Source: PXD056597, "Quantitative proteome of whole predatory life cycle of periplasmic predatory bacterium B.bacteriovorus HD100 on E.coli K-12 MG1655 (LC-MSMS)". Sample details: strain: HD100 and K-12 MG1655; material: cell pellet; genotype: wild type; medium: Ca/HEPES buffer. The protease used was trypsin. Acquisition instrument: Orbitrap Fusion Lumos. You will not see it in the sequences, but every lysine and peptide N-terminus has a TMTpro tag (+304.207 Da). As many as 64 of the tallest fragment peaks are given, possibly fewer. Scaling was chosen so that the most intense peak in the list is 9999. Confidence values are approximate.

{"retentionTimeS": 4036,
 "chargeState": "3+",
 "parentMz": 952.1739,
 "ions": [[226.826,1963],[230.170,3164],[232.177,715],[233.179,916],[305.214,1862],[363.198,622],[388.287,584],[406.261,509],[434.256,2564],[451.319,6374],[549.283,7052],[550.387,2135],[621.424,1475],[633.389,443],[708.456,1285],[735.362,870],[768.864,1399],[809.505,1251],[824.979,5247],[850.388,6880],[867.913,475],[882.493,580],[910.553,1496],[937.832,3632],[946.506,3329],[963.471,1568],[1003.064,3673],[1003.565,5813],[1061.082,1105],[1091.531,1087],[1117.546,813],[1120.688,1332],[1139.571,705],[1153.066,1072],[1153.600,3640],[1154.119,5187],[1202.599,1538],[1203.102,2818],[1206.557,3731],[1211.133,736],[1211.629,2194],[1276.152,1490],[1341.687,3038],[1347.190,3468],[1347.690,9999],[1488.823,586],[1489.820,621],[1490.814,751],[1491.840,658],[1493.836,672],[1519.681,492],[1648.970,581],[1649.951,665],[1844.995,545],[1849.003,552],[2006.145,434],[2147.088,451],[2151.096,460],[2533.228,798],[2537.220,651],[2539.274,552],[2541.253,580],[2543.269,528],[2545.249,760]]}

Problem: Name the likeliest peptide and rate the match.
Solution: EDWDLQDSSRPTPLTTSAVK
Estimated probability: 99%

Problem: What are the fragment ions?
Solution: y1 451.319 | y2 550.387 | y3 621.424 | y4 708.456 | y5 809.505 | y6 910.553 | y8 1120.688 | y13(2+) 824.979 | y14(2+) 882.493 | y16(2+) 1003.064 | y19(2+) 1211.133 | b1 434.256 | b2 549.283 | b3 735.362 | b4 850.388 | b5 963.471 | b6 1091.531 | b7 1206.557 | b10(2+) 768.864 | b12(2+) 867.913 | b17(2+) 1117.546 | b18(2+) 1153.066 | b19(2+) 1202.599 | a1 406.261 | intact tag 305.214 | y16(2+) M+1 1003.565 | b19(2+) M+1 1203.102